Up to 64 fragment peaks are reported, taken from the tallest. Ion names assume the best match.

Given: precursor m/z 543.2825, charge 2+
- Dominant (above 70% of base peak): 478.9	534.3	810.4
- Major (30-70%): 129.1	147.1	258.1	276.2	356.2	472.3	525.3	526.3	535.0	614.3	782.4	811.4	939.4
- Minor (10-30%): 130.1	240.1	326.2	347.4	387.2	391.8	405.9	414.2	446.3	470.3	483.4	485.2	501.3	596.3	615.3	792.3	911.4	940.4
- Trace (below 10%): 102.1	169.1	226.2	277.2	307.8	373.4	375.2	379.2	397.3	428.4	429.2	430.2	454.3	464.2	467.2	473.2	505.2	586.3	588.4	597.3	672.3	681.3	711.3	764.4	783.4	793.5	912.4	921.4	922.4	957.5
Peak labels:
| m/z | ion |
|---|---|
| 147.1 | y(1) |
| 276.2 | y(2) |
| 375.2 | y(3) |
| 472.3 | y(4) |
| 672.3 | y(6) |
| 478.9 | y(8)^2 |
| 258.1 | b(2) |
| 414.2 | b(3) |
| 485.2 | b(4) |
| 614.3 | b(5) |
| 711.3 | b(6) |
| 356.2 | b(6)^2 |
| 810.4 | b(7) |
| 939.4 | b(8) |
| 129.1 | y(1)-H2O |
| 454.3 | y(4)-H2O |
| 240.1 | b(2)-H2O |
| 467.2 | b(4)-H2O |
| 596.3 | b(5)-H2O |
| 792.3 | b(7)-H2O |
| 921.4 | b(8)-H2O |
| 102.1 | a(1) |
| 586.3 | a(5) |
| 911.4 | a(8) |
| 405.9 | b(7)^2 or y(7)-H2O^2 |
| 534.3 | p-H2O^2 |
| 473.2 | y(4) M+1 |
| 615.3 | b(5) M+1 |
| 811.4 | b(7) M+1 |
| 940.4 | b(8) M+1 |
Rank 1: EQRAEPVEK
Match probability: 99%
Modified residues: none; Chemical formula: C45H76N14O17; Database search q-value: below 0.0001; From protein: Coiled-coil domain-containing protein 124 (Ccdc124, Q9D8X2); Species: Mus musculus; Measured neutral mass: 1084.550 Da

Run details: Sample: Mus musculus. Conditions of this sample: material: foetal testis; time: embryonic day 16.5; genotype: wild type; treatment: benzonase; extract: anti-HA immunoprecipitation. Protein digestion was performed with trypsin. Spectra were acquired by HCD fragmentation; the instrument was Orbitrap Fusion Lumos. Fragment masses are of low resolution, good to about 0.5 m/z.